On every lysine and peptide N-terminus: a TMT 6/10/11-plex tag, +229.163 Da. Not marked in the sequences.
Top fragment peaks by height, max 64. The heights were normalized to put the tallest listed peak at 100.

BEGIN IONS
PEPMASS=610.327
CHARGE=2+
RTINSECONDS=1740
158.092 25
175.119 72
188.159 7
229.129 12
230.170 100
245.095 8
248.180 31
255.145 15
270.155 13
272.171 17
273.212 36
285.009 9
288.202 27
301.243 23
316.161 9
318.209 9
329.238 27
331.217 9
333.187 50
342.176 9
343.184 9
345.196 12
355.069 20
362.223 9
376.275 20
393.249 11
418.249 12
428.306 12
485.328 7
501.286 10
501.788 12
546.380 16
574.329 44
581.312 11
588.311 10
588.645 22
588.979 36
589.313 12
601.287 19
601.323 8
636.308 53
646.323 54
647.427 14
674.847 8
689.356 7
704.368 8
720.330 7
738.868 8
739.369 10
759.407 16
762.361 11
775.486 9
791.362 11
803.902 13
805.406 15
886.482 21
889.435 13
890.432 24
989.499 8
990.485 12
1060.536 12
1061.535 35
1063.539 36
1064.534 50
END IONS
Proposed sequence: TAEDLQSAR
ID confidence: confident
Not ruled out: none
Chemical formula: C47[13C]4H87N14[15N]O19
Theoretical neutral mass: 1218.6407 Da
Share of listed intensity explained: 33%
Backbone bonds with an ion: 6 of 8
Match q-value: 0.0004
Protein: Odorant-binding protein 44a, isoform A (Obp44a, Q7K084)
Position in protein: 25-33
Species: Drosophila melanogaster
Labelled peaks:
ion	m/z
y1-NH3	158.092
y1	175.119
y2-NH3	229.129
intact tag	230.170
y3-NH3	316.161
b1	331.217
y3	333.187
y5	574.329
prec-H2O++	601.323
b4	646.323
y6	689.356
b5	759.407
y8	889.435

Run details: Sample species: Drosophila melanogaster. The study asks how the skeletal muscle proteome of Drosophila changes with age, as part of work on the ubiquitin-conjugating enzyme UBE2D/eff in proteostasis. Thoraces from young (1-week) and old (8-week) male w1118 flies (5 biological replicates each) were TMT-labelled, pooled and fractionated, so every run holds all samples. Conditions of this sample: run type: fraction series; strain: w1118; material: thorax (skeletal muscle), male; mixed conditions: age 1 week and 8 weeks; fraction: 5. Digestion enzyme: trypsin. Data were collected with HCD fragmentation on Orbitrap Fusion.